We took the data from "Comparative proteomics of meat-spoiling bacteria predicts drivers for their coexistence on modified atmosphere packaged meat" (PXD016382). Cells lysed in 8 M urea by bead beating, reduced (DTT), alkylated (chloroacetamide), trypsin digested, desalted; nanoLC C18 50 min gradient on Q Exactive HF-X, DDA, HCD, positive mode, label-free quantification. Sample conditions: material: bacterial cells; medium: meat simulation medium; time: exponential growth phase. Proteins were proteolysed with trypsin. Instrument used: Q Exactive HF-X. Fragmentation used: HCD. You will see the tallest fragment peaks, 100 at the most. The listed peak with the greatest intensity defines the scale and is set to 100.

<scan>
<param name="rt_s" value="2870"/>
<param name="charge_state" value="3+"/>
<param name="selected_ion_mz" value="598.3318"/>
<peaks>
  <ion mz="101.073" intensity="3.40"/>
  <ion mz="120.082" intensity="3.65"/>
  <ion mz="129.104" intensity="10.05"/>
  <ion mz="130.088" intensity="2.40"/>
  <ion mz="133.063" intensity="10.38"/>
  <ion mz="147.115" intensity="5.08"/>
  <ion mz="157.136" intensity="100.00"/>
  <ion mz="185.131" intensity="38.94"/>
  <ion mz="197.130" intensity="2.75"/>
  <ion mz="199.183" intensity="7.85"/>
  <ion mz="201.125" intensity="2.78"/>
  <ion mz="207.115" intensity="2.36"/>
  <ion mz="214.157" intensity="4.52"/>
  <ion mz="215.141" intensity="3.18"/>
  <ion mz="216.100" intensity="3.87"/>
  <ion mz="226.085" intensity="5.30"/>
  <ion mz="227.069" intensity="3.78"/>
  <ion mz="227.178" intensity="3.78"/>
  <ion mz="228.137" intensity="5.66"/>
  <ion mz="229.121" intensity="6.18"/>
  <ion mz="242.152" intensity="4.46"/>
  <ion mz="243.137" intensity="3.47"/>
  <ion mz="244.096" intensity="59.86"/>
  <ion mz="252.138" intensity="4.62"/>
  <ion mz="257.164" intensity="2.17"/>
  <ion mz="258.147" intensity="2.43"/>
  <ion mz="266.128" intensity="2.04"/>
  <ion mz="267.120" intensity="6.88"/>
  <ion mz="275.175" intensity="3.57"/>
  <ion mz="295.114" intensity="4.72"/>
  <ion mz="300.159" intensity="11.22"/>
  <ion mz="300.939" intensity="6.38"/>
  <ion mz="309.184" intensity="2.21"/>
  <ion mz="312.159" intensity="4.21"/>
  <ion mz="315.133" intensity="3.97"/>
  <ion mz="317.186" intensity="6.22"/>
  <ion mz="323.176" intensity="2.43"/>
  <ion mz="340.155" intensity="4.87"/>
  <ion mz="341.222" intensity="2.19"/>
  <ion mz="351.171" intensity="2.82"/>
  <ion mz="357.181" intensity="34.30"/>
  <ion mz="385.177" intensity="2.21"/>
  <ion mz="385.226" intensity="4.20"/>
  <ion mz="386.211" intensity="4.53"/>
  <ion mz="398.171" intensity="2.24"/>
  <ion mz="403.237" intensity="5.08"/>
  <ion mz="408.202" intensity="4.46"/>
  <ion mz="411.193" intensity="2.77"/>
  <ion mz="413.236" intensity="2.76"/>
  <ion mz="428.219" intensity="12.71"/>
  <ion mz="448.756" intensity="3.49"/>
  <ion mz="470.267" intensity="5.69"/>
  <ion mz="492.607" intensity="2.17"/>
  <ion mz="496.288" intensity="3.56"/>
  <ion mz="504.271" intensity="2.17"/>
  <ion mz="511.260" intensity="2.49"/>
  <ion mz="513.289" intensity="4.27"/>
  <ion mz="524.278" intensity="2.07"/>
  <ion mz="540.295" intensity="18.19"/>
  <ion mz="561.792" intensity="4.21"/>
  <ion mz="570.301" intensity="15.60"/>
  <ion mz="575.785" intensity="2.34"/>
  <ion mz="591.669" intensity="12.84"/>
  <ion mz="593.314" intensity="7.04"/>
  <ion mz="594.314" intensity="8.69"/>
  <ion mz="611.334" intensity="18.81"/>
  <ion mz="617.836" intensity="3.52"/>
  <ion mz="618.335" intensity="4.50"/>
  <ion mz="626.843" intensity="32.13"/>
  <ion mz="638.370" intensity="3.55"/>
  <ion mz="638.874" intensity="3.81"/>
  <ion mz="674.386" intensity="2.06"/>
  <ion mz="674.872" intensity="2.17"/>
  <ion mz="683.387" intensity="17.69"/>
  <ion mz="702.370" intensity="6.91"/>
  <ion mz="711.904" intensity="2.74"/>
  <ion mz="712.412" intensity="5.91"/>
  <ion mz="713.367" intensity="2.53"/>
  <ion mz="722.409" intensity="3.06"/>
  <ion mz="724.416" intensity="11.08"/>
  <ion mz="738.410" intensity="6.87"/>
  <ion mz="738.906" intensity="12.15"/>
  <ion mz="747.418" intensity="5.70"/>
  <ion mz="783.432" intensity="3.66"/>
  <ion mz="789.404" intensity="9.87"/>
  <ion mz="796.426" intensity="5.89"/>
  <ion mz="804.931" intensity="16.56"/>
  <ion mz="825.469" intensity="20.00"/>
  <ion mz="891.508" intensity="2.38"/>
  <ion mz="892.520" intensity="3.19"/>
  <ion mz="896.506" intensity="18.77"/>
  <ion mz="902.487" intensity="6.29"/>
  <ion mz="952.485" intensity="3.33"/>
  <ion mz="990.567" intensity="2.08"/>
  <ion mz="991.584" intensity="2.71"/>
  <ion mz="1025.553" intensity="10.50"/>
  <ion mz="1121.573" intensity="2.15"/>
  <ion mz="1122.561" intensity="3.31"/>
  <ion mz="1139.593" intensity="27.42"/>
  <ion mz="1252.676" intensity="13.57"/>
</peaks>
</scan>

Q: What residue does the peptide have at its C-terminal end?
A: Lysine (K)

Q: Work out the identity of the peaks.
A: immonium Q 101.073, y1-H2O 129.104, y1-NH3 130.088, y1 147.115, a2 157.136, b2 185.131, int(TL-H2O) 197.130, int(II-CO) 199.183, int(LD-CO) 201.125, int(QI-CO) 214.157, int(TL) 215.141, int(DQ-CO) 216.100, int(II) 227.178, int(IN) 228.137, int(LD) 229.121, int(QI) 242.152, int(DQ) 244.096, y2-H2O 257.164, y2-NH3 258.147, int(HQ) 266.128, y2 275.175, b3 300.159, int(NEA) 315.133, int(IIN) 341.222, int(LDQ) 357.181, y3-H2O 385.226, y3-NH3 386.211, y3 403.237, b4-NH3 411.193, y7²⁺ 413.236, b4 428.219, y8²⁺ 448.756, int(LDQI) 470.267, y9-H2O²⁺ 504.271, b5-NH3 524.278, y4 540.295, y10-NH3²⁺ 561.792, y10²⁺ 570.301, y5 611.334, y11-H2O²⁺ 617.836, y11-NH3²⁺ 618.335, y11²⁺ 626.843, y12-H2O²⁺ 674.386, y12-NH3²⁺ 674.872, y12²⁺ 683.387, y6 724.416, y13-H2O²⁺ 738.410, y13-NH3²⁺ 738.906, y13²⁺ 747.418, y14²⁺ 804.931, y7 825.469, y8 896.506, y9 1025.553, y10-NH3 1122.561, y10 1139.593, y11 1252.676

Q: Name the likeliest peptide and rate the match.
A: ALDQIINEATLAHQQK [almost certain]
Apparently also in the isolation window: M(ox)FLSPEVAMR/2 at m/z 598.80, with b2 295.114, b3 408.202, y6 702.370, y7 789.404, y8 902.487